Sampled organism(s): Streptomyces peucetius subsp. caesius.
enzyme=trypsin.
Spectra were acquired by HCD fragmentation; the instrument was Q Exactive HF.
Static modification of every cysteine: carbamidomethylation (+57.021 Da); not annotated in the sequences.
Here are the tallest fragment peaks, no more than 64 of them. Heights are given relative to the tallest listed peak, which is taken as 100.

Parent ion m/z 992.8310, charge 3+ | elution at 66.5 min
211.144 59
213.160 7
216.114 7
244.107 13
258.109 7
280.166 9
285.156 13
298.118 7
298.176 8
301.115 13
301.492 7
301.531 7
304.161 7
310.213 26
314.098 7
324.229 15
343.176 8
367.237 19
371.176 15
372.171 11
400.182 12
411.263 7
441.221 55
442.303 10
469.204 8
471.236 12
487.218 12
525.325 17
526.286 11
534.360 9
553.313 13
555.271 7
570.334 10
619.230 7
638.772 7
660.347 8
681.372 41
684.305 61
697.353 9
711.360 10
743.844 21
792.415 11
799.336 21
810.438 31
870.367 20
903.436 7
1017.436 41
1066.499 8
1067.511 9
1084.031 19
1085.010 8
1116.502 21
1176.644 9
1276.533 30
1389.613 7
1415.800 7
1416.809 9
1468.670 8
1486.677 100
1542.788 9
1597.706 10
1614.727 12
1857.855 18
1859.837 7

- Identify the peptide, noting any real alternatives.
  VGQDSPLLPIVGWQPICVFADGADHER (prob. 99%)

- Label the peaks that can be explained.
  y13	1486.68
y6	684.31
internal PL	211.14
y3	441.22
y9	1017.44
internal PIVGWQ	681.37
b8	810.44
y11	1276.53
internal PIV	310.21
y7	799.34
y13^2	743.84
y10	1116.50
y8	870.37
y19^2	1084.03
internal PIVG	367.24
y16	1857.86
internal PLL	324.23
internal PIC	371.18
internal PIVGW	553.31
internal GW	244.11
internal GQD	301.12
b3	285.16
y14	1614.73
b5	487.22
internal VGWQ	471.24
b4	400.18
b8-18	792.42
y14-17	1597.71
b12	1176.64
internal SPL-18	280.17
b7	697.35
internal SPL	298.18
internal VGW	343.18
b5-18	469.20
y13-18	1468.67
internal IV	213.16
y12	1389.61
y2	304.16
internal GW-28	216.11
internal SPLL	411.26
y11^2	638.77

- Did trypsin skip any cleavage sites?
  No missed cleavages.

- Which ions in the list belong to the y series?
  y2, y3, y6, y7, y8, y9, y10, y11, y12, y13, y14, y16 and y19.